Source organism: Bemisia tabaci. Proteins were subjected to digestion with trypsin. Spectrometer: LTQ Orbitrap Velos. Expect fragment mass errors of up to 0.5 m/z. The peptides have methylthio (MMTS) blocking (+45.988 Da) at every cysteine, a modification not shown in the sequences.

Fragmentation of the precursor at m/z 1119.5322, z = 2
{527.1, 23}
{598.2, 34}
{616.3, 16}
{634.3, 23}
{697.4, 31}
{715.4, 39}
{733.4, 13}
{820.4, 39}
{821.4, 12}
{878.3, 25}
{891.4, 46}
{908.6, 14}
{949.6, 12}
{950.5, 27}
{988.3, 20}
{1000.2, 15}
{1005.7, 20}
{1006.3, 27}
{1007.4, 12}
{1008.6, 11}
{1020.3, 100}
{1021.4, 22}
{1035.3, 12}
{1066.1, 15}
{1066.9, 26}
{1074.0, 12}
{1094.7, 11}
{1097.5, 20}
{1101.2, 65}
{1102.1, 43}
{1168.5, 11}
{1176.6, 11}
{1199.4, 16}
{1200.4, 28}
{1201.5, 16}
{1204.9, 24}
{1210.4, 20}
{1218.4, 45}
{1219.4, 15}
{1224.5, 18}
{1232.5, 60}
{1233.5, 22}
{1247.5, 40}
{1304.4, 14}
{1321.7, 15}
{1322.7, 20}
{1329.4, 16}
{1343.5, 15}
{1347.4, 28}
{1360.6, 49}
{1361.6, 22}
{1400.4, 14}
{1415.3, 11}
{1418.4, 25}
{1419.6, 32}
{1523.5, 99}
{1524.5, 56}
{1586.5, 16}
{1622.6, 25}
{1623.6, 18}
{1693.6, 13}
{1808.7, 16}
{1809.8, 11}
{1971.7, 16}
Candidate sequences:
  EHYDAVYQLVEASVSESSPK: firm
PTMs: none
Elemental formula: C98H148N24O36
Error: +0.5 ppm
Explained intensity: 71%
Species: Bemisia tabaci
Neutral mass: 2237.050 Da
Stretches of unproven order: E1-H2, L9-V10, S15-K20
Identified fragments: b4-18 (527.1) | b5-18 (598.2) | b5 or y6-18 (616.3) | y6 (634.3) | b6 (715.4) | y7 (733.4) | y8 (820.4) | y8 13C (821.4) | b7 (878.3) | y9 (891.4) | b8-18 (988.3) | b8 (1006.3) | b8 13C (1007.4) | y10 (1020.3) | y10 13C (1021.4) | b9-18 (1101.2) | b9-18 13C (1102.1) | b10-18 (1200.4) | b10 (1218.4) | b10 13C (1219.4) | y12 (1232.5) | y12 13C (1233.5) | b11-18 (1329.4) | y13-17 (1343.5) | b11 (1347.4) | y13 (1360.6) | y13 13C (1361.6) | b12-18 (1400.4) | b12 (1418.4) | y14 (1523.5) | y14 13C (1524.5) | b14-18 (1586.5) | y15 (1622.6) | y15 13C (1623.6) | y16 (1693.6) | y17 (1808.7) | y17 13C (1809.8) | y18 (1971.7)